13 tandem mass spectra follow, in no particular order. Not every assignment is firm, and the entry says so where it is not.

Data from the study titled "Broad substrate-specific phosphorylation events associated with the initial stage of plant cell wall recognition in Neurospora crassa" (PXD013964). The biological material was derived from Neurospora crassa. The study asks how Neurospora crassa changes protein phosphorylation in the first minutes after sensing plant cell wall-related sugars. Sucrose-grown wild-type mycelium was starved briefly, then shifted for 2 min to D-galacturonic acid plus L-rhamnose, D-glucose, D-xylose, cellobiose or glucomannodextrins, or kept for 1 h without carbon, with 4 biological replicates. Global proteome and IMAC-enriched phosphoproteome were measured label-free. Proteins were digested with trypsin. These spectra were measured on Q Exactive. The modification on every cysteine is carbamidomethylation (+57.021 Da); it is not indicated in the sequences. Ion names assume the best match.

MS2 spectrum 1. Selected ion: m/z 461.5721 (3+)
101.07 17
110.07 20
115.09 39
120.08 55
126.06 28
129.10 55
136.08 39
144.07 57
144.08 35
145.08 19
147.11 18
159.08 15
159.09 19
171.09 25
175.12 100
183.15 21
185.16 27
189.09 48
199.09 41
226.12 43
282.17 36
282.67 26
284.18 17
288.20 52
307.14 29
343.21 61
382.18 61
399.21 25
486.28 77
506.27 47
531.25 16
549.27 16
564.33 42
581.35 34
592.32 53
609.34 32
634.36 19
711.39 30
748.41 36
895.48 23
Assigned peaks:
175.12: y1
343.21: y3
506.27: y4
634.36: y5
748.41: y6
895.48: y7
189.09: a2
120.08: immonium F
136.08: immonium Y
Top hit: DTSALFNKYPAR, probability 99%

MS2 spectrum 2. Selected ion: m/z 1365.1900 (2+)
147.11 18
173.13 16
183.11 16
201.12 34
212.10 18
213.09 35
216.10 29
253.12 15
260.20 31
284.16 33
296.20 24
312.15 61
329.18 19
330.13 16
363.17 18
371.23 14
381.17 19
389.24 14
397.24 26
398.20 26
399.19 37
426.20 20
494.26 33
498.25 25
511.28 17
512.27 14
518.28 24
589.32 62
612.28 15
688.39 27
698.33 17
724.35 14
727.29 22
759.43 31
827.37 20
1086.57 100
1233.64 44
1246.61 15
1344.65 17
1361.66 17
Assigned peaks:
147.11: y1
260.20: y2
389.24: y3
518.28: y4
589.32: y5
688.39: y6
759.43: y7
1086.57: y10
1233.64: y11
201.12: b2
371.23: y3-H2O
183.11: b2-H2O
296.20: b3-H2O
397.24: b4-H2O
511.28: b5-H2O
512.27: b5-NH3
724.35: b7-NH3
173.13: a2
212.10: internal NP
213.09: internal PD
216.10: internal TN
312.15: internal PDV
329.18: internal ITN
330.13: internal AEE
399.19: internal PTEA
426.20: internal NPDV
612.28: internal PDVWN
Top hit: LSITNPDVWNDIQFPTEAVAEELK, probability 90%

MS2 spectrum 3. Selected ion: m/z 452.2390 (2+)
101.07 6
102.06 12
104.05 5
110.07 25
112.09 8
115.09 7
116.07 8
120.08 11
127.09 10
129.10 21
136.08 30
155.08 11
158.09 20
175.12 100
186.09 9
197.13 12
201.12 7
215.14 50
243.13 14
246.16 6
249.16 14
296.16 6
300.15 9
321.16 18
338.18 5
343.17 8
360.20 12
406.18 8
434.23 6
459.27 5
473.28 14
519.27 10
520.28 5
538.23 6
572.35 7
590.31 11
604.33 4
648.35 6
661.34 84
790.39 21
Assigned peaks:
175.12: y1
246.16: y2
360.20: y3
473.28: y4
604.33: y5
661.34: y6
790.39: y7
243.13: b2
300.15: b3
158.09: y1-NH3
343.17: y3-NH3
215.14: a2
186.09: internal NA
102.06: immonium E
104.05: immonium M
112.09: immonium R-NH3
Top hit: LEGMLNAR, probability 99%

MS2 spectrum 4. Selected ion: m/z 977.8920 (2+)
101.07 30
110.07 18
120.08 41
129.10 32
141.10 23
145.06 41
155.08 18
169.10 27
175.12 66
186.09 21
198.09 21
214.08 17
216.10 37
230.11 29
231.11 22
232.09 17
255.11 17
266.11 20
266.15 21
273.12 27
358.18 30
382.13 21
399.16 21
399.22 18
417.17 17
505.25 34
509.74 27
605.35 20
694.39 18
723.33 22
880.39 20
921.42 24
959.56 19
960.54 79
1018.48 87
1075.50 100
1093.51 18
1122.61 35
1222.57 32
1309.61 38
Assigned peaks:
175.12: y1
145.06: b2
232.09: b3
417.17: b5
358.18: y3-H3PO4
505.25: y4-H3PO4
723.33: y6-H3PO4
921.42: y8-H3PO4
1018.48: y9-H3PO4
509.74: y9-H3PO4^2
1075.50: y10-H3PO4
1222.57: y11-H3PO4
1309.61: y12-H3PO4
214.08: b3-H2O
399.16: b5-H2O
155.08: internal GP
186.09: internal QG
198.09: internal SQ-H2O
216.10: internal SQ
255.11: internal GSQ-H2O
273.12: internal GSQ
101.07: immonium Q
120.08: immonium F
Top hit: SGSQGMSFGPPTSMFNS(+79.97)R, probability 98%

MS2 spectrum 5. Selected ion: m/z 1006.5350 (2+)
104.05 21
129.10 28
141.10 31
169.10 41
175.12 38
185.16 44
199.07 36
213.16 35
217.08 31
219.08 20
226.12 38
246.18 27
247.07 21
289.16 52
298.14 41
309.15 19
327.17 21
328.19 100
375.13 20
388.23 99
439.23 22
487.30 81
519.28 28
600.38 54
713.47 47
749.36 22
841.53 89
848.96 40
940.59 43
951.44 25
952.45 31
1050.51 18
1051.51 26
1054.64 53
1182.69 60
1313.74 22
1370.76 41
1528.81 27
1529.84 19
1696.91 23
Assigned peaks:
175.12: y1
289.16: y2
388.23: y3
487.30: y4
600.38: y5
713.47: y6
841.53: y7
940.59: y8
1054.64: y9
1182.69: y10
1313.74: y11
1370.76: y12
1528.81: y14
1696.91: y16
848.96: y16^2
217.08: b2
199.07: b2-H2O
298.14: b3-H2O
141.10: internal PA-CO
169.10: internal PA
185.16: internal LV-CO
213.16: internal LV
226.12: internal PAG
327.17: internal PAGT
104.05: immonium M
Top hit: DTVPAGTGMQNVQLLVVNR, probability 99%

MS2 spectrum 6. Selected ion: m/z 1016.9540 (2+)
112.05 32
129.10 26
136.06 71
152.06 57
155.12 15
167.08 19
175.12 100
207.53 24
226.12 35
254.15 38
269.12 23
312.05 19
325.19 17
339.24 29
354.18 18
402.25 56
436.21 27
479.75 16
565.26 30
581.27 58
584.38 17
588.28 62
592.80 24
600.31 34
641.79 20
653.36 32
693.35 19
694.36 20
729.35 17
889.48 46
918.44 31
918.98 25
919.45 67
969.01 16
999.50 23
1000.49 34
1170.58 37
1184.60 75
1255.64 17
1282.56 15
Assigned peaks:
175.12: y1
436.21: y4
565.26: y5
693.35: y6
889.48: y8
1282.56: y11
641.79: y11^2
479.75: y9-H3PO4^2
1184.60: y11-H3PO4
592.80: y11-H3PO4^2
1255.64: y12-H3PO4
254.15: b3-H3PO4
653.36: b7-H3PO4
Top hit: LAS(+79.97)LSQAPES(+79.97)PVKESSSR, probability 65% or LASLS(+79.97)QAPES(+79.97)PVKESSSR, probability 30%
The site of the modification is ambiguous.

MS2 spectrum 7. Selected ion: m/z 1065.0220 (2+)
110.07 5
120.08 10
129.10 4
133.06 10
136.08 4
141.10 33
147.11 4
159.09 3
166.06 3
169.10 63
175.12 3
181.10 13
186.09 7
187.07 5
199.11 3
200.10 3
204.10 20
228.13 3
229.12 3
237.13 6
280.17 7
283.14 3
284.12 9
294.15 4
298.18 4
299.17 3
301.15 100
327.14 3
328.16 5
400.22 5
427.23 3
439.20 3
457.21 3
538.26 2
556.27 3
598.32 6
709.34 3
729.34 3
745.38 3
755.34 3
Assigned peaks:
133.06: y1
204.10: y2
301.15: y3
400.22: y4
598.32: y6
745.38: y7
186.09: b2
299.17: b3
187.07: y2-NH3
283.14: y3-H2O
284.12: y3-NH3
755.34: b7-NH3
141.10: internal PA-CO
169.10: internal PA
181.10: internal PT-H2O
199.11: internal PT
200.10: internal AQ
228.13: internal NL
229.12: internal VE
280.17: internal PTV-H2O
298.18: internal PTV
120.08: immonium F
159.09: immonium W
Top hit: ANLESWAQANAVEFPTVPAN, probability 90%

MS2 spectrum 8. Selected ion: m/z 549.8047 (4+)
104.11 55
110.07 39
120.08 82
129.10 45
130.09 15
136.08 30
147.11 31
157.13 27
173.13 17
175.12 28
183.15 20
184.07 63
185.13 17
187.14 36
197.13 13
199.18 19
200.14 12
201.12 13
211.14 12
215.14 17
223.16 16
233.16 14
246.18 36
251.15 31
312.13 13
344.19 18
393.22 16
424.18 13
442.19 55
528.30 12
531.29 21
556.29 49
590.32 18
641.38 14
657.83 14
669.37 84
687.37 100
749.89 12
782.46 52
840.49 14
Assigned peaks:
147.11: y1
246.18: y2
590.32: y6
687.37: y7
344.19: y7^2
251.15: b2
393.22: b4
556.29: b5
669.37: b6
782.46: b7
129.10: y1-H2O
130.09: y1-NH3
223.16: a2
641.38: a6
157.13: internal LA-CO
185.13: internal LA
187.14: internal LT-CO
197.13: internal LT-H2O
215.14: internal LT
442.19: internal PSAAD
110.07: immonium H
136.08: immonium Y
Top hit: HLAAYLLLTLGGNTAPSAADVK, probability 90%

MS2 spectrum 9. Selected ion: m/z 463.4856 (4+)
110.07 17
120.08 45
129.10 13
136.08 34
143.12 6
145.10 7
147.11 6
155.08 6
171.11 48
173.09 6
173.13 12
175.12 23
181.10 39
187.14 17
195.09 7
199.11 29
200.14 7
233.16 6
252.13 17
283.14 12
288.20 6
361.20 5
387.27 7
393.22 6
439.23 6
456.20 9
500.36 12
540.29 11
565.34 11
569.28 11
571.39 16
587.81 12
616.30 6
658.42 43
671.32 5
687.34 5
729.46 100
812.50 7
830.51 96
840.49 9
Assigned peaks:
147.11: y1
616.30: y6
687.34: y7
195.09: b2
456.20: b4
569.28: b5
129.10: y1-H2O
110.07: immonium H
120.08: immonium F
136.08: immonium Y
Top hit: GHFNILYFATASSHTGK, probability 90%

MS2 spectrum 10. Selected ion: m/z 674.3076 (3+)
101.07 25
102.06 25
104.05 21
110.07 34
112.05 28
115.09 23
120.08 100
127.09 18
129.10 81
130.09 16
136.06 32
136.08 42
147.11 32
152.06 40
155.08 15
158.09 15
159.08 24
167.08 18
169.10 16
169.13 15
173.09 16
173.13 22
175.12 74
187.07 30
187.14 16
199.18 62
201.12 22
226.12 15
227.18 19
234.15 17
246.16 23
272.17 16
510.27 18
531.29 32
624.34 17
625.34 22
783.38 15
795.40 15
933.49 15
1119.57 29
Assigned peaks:
147.11: y1
234.15: y2
159.08: b2
129.10: y1-H2O
130.09: y1-NH3
173.09: y3-H2O^2
1119.57: y10-H3PO4
101.07: immonium Q
102.06: immonium E
120.08: immonium F
Top hit: ASDLASASTIS(+79.97)GEQIFESK, probability 55%

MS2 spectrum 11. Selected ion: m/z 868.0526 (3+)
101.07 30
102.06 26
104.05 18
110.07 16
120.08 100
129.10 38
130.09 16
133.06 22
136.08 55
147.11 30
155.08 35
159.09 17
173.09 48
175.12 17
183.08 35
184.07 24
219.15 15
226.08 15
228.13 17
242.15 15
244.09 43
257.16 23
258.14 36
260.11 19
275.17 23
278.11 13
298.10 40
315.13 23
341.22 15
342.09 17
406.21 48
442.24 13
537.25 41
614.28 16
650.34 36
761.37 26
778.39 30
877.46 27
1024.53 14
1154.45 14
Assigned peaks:
147.11: y1
275.17: y2
406.21: y3
537.25: y4
650.34: y5
778.39: y6
877.46: y7
1024.53: y8
129.10: y1-H2O
130.09: y1-NH3
257.16: y2-H2O
258.14: y2-NH3
761.37: y6-NH3
183.08: b2-H2O
298.10: b3-H2O
102.06: a1
173.09: a2
228.13: internal VQ
242.15: internal QL
244.09: internal DQ
260.11: internal MQ
278.11: internal YN
315.13: internal ADQ
341.22: internal VQL
442.24: internal DGRI
101.07: immonium Q
104.05: immonium M
120.08: immonium F
136.08: immonium Y
Top hit: EADQDGDGRIDYNEFVQLMMQK, probability 90%

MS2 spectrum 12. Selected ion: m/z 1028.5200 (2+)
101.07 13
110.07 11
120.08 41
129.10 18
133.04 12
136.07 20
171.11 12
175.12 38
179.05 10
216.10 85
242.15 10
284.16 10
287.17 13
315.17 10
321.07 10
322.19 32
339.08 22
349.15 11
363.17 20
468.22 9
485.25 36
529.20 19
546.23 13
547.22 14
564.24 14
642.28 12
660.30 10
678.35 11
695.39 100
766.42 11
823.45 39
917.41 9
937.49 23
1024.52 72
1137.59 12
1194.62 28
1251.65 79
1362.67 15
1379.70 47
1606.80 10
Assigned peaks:
175.12: y1
322.19: y2
485.25: y3
695.39: y5
766.42: y6
823.45: y7
937.49: y8
1024.52: y9
1137.59: y10
1194.62: y11
1251.65: y12
1379.70: y13
216.10: b2
363.17: b3
564.24: b6
468.22: y3-NH3
678.35: y5-NH3
1362.67: y13-NH3
546.23: b6-H2O
547.22: b6-NH3
660.30: b7-NH3
171.11: internal GI
242.15: internal IQ
315.17: internal ISN
349.15: internal NFS
101.07: immonium Q
120.08: immonium F
136.07: immonium Y
Top hit: TNFSGGIQGGISNGAPIYFR, probability 99%

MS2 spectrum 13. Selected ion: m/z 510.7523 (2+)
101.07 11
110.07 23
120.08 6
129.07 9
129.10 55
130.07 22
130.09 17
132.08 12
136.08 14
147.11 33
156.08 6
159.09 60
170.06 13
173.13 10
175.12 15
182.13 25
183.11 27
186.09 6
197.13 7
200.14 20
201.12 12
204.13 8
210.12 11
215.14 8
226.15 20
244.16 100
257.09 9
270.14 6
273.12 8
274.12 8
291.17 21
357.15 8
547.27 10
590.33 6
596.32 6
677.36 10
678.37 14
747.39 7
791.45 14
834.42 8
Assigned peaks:
147.11: y1
244.16: y2
547.27: y5
747.39: y7
834.42: y8
274.12: b2
129.10: y1-H2O
130.09: y1-NH3
226.15: y2-H2O
357.15: b3-H2O
159.09: immonium W
Top hit: WSTVSTDPK, probability 99%